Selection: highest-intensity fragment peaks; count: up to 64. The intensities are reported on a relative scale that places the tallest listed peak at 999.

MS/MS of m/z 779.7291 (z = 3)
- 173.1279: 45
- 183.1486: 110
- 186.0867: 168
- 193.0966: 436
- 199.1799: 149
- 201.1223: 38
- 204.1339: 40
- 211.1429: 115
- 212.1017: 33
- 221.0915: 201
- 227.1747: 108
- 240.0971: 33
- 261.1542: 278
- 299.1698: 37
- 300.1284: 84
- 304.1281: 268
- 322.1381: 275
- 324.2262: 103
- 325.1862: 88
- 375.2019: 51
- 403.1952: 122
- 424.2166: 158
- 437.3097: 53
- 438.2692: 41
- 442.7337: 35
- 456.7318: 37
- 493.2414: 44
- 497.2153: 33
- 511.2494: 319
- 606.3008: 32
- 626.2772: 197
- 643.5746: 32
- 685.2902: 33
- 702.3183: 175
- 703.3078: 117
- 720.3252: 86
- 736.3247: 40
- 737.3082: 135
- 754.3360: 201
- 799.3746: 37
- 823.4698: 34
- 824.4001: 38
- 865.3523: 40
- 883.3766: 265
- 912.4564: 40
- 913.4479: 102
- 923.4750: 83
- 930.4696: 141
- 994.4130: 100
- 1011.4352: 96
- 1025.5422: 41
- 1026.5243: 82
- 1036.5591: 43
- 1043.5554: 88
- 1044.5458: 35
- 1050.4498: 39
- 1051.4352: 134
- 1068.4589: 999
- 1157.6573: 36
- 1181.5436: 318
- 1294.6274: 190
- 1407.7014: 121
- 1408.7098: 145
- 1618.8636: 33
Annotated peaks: 204.13 y2+, 261.15 y3+, 424.22 y4+, 511.25 y5+, 626.28 y6+, 754.34 y7+, 883.38 y8+, 1011.44 y9+, 1068.46 y10+, 1181.54 y11+, 1294.63 y12+, 1407.70 y13+, 930.47 b9+, 1043.56 b10+, 493.24 y5-H2O+, 736.32 y7-H2O+, 737.31 y7-NH3+, 865.35 y8-H2O+, 994.41 y9-NH3+, 497.22 y9-H2O++, 1050.45 y10-H2O+, 1051.44 y10-NH3+, 912.46 b9-H2O+, 1025.54 b10-H2O+, 173.13 SL-CO internal, 186.09 GQ internal, 193.10 YG-CO internal, 199.18 LI-CO internal, 201.12 SL internal, 221.09 YG internal, 227.17 LI internal, 299.17 LGQ internal, 1408.71 y13+ isotope
Top hit: TSLIDIEASIILGQEQDSYGGK
Conf.: very high, 99%
Mods: none; Chemical formula: C101H165N25O38; Precursor mass error: -4.0 ppm; Matched intensity: 69%; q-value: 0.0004; Protein: Pentraxin family member (MGC107876.L, Q4KLA3); Residues: 138-159; Residues whose order the peaks leave open: T1-S9, G21-K22

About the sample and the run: Sample: Xenopus laevis. Digestion protease: trypsin. The peptides were measured on Q Exactive Plus.